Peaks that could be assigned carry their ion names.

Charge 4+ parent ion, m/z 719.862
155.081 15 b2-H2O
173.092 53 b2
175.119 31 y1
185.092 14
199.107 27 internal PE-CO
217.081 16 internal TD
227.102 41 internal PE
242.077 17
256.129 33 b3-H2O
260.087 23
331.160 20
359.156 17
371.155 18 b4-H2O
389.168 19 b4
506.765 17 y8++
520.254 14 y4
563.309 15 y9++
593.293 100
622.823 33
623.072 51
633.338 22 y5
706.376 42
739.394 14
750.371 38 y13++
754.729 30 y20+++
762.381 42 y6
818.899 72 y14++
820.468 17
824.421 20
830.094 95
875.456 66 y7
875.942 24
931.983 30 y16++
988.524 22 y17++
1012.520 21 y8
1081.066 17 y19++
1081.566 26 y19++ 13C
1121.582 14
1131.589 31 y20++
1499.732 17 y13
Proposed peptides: {"ATTDPETGQILIHGMGELHLEIMVDR": "99%"}
Mods: none; Share of listed intensity explained: 59%; Backbone bonds with an ion: 15 of 25; Protein match: Elongation factor G (fusA, O66428); Protein positions: 442-467; Stretches of unproven order: A1-T2, T3-D4, P5-E6, G8-Q9, G14-E17, M23-D25

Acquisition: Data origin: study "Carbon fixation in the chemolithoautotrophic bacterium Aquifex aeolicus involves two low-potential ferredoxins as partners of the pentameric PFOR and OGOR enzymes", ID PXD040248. The specimen is from Aquifex aeolicus. The sample: strain: VF5; material: cells; medium: SME mineral medium with thiosulfate under H2/CO2; time: late exponential phase; extract: total protein extract (5% SDS), S-Trap digestion. The digest was prepared with trypsin. Peptides were fragmented with HCD and the spectra were recorded on Q Exactive.